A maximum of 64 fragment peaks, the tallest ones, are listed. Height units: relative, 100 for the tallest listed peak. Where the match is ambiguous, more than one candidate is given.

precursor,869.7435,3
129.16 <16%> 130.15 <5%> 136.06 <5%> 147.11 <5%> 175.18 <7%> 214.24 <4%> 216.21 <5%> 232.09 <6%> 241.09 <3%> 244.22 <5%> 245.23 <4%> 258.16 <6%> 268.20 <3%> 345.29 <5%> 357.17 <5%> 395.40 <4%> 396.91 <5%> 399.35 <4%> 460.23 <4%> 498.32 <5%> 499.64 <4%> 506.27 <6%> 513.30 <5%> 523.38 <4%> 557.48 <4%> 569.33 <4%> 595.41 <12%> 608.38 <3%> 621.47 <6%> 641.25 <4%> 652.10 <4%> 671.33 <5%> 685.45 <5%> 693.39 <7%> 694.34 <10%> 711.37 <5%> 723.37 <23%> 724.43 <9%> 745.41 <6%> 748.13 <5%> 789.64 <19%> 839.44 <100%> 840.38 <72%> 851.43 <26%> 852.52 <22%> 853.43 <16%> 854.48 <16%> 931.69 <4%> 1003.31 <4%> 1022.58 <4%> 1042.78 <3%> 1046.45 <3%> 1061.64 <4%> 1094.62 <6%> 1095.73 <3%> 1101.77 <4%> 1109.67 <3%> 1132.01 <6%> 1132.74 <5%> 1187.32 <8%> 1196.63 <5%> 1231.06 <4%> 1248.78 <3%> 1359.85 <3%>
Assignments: 147.11 [y1] | 506.27 [y4] | 789.64 [y7] | 395.40 [y7^2+] | 931.69 [y16^2+] | 216.21 [b2] | 345.29 [b3] | 460.23 [b4] | 745.41 [b7] | 129.16 [y1-H2O] | 258.16 [y2-H2O]
Possible sequences:
#1 SKEDGEVVQEEEVC[Carbamidomethyl]AKPSVTEEK via the M+1 peak 0.85
PTMs: carbamidomethylation on C14
Theoretical neutral mass: 2605.2065 Da
Explained intensity: 14%

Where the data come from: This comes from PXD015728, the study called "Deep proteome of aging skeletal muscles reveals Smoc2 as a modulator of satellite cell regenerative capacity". The sample analysed here came from Homo sapiens. Proteins were subjected to digestion with trypsin. The instrument in this experiment was Orbitrap Fusion Lumos. Fragment masses are of low resolution, good to about 0.5 m/z.